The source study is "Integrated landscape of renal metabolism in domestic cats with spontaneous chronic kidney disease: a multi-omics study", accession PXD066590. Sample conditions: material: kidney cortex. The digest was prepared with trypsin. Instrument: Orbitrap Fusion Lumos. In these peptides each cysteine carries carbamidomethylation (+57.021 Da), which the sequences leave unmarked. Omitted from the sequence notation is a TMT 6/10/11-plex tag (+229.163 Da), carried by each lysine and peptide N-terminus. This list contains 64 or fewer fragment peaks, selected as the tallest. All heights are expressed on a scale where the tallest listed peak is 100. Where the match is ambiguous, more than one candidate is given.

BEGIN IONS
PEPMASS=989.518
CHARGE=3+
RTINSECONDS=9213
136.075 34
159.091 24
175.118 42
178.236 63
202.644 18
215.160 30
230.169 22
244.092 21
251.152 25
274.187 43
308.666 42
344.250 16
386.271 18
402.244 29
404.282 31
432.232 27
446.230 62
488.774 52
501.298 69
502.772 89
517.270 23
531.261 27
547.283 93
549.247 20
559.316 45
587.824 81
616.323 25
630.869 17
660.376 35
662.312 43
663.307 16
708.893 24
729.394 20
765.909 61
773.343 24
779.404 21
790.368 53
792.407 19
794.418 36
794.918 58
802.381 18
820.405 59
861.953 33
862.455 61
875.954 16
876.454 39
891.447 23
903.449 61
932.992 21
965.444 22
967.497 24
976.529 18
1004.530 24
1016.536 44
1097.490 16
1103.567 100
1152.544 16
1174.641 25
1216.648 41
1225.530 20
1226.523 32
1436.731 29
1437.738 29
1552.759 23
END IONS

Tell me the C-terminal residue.
That is arginine (R).

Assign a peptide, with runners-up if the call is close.
RN(+0.98)DFQLIGIQDGYLSLLQDSGEVR (confidence 0.99)

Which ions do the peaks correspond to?
immonium Y 136.075
y1 175.118
intact tag 230.169
QD internal 244.092
b2^2 251.152
y2 274.187
b3^2 308.666
b1 386.271
b5^2 446.230
b2 501.298
b6^2 502.772
y5 547.283
b7^2 559.316
b8^2 587.824
b3 616.323
y6 662.312
b11^2 765.909
y7-NH3 773.343
y7 790.368
b12^2 794.418
b12^2 isotope 794.918
b13^2 875.954
b5 891.447
y8 903.449
b15-NH3^2 967.497
b6 1004.530
y9 1016.536
y10 1103.567
b8 1174.641
y11 1216.648
y13 1436.731
y13 isotope 1437.738

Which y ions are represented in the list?
y1, y2, y5, y6, y7, y8, y9, y10, y11 and y13.

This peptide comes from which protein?
Eukaryotic translation initiation factor 5A (EIF5A, A0ABI7XWN2), residues 134 to 157.